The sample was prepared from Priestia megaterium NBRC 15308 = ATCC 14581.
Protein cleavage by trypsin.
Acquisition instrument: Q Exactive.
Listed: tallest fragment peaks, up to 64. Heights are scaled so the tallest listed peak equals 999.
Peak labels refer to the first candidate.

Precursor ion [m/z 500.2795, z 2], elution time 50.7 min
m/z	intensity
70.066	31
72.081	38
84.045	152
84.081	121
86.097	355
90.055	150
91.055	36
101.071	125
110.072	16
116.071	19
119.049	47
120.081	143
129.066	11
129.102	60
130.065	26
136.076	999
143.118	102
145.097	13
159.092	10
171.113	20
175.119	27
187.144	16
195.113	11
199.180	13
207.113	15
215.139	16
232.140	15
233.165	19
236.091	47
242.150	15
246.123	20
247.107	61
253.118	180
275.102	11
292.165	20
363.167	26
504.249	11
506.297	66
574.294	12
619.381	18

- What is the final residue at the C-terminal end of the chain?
  That is alanine (A).

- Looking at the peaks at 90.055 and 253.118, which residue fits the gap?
  The spacing comes out at 163.063. That corresponds to tyrosine (Y), residue mass 163.063.

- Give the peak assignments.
  84.05	imm Q-NH3
84.08	imm K-NH3
86.10	imm L/I
90.06	y1
101.07	imm Q
136.08	imm Y
187.14	int. TL-CO
215.14	int. TL
242.15	int. IQ
253.12	y2
292.17	b2
363.17	y3-H2O
506.30	b4
619.38	b5

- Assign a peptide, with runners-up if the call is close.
  * KYTLIQYA, very high, 99%

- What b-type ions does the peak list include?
  b2, b4 and b5.

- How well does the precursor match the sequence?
  Against the calculated m/z of 500.2791, the error is +0.8 ppm.

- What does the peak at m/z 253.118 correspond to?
  The ion y2 accounts for m/z 253.118: the last 2 residues (YA), charge 1+.

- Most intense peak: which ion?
  That peak, m/z 136.076, is imm Y: the immonium ion of tyrosine.